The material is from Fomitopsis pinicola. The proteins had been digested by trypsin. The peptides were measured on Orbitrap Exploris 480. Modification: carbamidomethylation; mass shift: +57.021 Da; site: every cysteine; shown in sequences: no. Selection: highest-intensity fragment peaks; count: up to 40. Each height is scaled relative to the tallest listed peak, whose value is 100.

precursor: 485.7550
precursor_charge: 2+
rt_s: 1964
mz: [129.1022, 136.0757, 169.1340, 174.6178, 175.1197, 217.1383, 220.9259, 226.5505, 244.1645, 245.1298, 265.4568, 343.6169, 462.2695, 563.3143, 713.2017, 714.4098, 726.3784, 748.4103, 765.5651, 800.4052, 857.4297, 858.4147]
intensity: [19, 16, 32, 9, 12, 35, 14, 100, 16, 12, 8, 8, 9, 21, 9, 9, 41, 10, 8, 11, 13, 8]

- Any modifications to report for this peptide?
  No, none to report.

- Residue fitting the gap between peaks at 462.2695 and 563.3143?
  The separation is 101.0448, consistent with threonine (T) at residue mass 101.0477.

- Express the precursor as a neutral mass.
  969.495 Da; that is (m/z − 1.00728) times 2.

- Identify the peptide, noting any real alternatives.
  IMYTSISR 0.99

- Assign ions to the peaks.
  175.1197 y1
462.2695 y4
563.3143 y5
726.3784 y6
857.4297 y7
245.1298 b2
217.1383 a2
136.0757 Imm-Y

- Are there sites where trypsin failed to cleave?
  None.